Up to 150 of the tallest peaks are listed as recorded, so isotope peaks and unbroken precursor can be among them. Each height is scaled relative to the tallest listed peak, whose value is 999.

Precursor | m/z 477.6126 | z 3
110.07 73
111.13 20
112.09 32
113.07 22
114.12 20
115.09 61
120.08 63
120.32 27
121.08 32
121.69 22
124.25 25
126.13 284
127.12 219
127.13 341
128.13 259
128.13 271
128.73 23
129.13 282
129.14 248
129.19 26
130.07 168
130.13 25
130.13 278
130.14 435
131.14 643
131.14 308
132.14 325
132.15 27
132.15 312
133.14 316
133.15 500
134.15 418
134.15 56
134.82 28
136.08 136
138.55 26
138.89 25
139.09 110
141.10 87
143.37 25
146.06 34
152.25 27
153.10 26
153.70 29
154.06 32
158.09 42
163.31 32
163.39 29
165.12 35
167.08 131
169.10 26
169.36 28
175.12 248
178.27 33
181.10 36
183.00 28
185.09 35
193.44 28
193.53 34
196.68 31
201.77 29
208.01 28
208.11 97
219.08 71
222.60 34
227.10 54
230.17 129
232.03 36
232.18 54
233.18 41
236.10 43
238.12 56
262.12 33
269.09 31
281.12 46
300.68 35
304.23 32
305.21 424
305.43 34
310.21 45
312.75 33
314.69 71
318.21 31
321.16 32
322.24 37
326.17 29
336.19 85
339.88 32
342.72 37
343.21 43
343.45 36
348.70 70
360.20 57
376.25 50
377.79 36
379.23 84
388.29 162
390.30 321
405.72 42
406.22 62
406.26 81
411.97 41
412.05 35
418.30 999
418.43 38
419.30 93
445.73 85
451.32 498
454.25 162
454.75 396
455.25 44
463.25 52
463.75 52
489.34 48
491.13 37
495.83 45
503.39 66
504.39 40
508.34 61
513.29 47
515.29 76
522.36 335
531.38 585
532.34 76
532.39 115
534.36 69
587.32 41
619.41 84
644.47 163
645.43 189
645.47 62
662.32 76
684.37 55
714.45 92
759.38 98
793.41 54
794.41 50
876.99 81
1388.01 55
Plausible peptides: {"(tmtpro)-LLNS(ph)PAK(tmtpro)": "99%"}
PTMs: a TMTpro tag on the N-terminus, phosphorylation on S4 and a TMTpro tag on K7 | Elemental formula: C49[13C]14H110N11[15N]4O19P | Calculated monoisotopic mass: 1429.8191 Da | Error: -2.2 ppm | Share of listed intensity explained: 61% | Bonds covered: 6 of 6 | Protein match: DNA repair protein REV1 (REV1, Q9UBZ9)
Ions assigned: reporter at 126.13, reporter at 127.12, reporter at 127.13, reporter at 128.13, reporter at 128.13, reporter at 129.13, reporter at 129.14, reporter at 130.13, reporter at 130.13, reporter at 130.14, reporter at 131.14, reporter at 131.14, reporter at 132.14, reporter at 132.15, reporter at 132.15, reporter at 133.14, reporter at 133.15, reporter at 134.15, reporter at 134.15, intact tag at 305.21, y3^2 at 310.21, a1 at 390.30, b1 at 418.30, b1 iso1 at 419.30, y1 at 451.32, a2 at 503.39, a2 iso1 at 504.39, y2 at 522.36, b2 at 531.38, b2 iso1 at 532.39, y3 at 619.41, b3 at 645.43, b4-H3PO4 at 714.45

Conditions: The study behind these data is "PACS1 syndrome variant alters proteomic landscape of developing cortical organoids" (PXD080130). Biological source: Homo sapiens. Proteins were digested with trypsin. Which instrument and fragmentation? Orbitrap Fusion Lumos and HCD.